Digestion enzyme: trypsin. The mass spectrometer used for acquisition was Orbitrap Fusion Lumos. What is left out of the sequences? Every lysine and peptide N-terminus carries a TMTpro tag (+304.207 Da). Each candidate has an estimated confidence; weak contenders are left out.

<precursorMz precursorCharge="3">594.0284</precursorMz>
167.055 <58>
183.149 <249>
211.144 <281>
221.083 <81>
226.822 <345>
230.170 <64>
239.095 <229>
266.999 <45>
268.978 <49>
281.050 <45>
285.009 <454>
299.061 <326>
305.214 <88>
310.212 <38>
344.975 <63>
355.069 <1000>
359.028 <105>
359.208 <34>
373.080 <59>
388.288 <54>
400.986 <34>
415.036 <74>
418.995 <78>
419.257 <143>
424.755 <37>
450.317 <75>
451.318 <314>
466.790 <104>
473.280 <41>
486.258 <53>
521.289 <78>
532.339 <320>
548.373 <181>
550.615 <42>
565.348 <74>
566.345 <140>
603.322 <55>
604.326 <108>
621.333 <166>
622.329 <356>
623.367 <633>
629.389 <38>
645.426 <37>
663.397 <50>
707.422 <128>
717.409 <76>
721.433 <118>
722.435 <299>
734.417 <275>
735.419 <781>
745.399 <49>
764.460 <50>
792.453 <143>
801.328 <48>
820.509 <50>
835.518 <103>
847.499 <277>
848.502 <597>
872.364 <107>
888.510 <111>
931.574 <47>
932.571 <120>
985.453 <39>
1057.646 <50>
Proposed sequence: SETLLPLVGDK
Probability: 0.99
Other contenders: none
Theoretical neutral mass: 1779.0639 Da
Annotation: 735.42 (b4) | 623.37 (y3) | 848.50 (b5) | 622.33 (b3) | 451.32 (y1) | 722.44 (y4) | 566.35 (y2) | 707.42 (a4) | 932.57 (y6) | 604.33 (b3-18) | 466.79 (y6^2+) | 835.52 (y5) | 305.21 (intact tag) | 521.29 (b2) | 717.41 (b4-18) | 820.51 (a5) | 310.21 (int(PLV))